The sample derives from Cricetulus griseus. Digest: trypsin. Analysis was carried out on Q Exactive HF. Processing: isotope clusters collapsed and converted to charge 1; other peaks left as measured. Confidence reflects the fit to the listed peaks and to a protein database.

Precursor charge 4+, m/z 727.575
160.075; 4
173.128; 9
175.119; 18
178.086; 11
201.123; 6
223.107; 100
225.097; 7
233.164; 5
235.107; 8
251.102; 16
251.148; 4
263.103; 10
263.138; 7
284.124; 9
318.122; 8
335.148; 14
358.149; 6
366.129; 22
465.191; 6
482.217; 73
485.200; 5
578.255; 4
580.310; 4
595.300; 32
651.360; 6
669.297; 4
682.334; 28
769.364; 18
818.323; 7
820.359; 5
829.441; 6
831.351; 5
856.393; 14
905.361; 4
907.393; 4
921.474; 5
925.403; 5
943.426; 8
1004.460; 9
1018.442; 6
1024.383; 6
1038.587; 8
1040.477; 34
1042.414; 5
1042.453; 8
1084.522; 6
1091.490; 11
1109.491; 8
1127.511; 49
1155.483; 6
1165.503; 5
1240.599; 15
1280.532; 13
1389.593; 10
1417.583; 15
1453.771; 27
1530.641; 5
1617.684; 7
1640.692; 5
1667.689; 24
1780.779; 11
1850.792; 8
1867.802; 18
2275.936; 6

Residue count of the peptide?
25 residues.

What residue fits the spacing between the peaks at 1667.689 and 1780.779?
The two peaks differ by 113.090; this matches leucine or isoleucine (L/I), residue mass 113.084.

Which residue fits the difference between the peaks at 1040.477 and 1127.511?
They sit 87.034 apart, and that matches serine (S) (residue mass 87.032).

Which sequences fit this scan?
SYDFISHC(cam)ATQGYHISPSSSSLFC(cam)R
Est. probability: 0.99
Competing matches: n/a

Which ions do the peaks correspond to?
| m/z | ion |
|---|---|
| 173.128 | int IS-CO |
| 175.119 | y1 |
| 201.123 | int IS |
| 223.107 | a2 |
| 225.097 | int SH |
| 235.107 | int DF-CO |
| 251.102 | b2 |
| 251.148 | int HI |
| 263.103 | int DF |
| 318.122 | y2-NH3 |
| 335.148 | y2 |
| 358.149 | int GYH |
| 366.129 | b3 |
| 465.191 | y3-NH3 |
| 482.217 | y3 |
| 595.300 | y4 |
| 682.334 | y5 |
| 769.364 | y6 |
| 856.393 | y7 |
| 943.426 | y8 |
| 1040.477 | y9 |
| 1109.491 | y10-H2O |
| 1127.511 | y10 |
| 1240.599 | y11 |
| 1530.641 | b13 |
| 1667.689 | b14 |
| 1780.779 | b15 |
| 1850.792 | b16-NH3 |
| 1867.802 | b16 |

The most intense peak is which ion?
The annotation at m/z 223.107 is a2, which stands for the first 2 residues (SY), charge 1+, minus CO.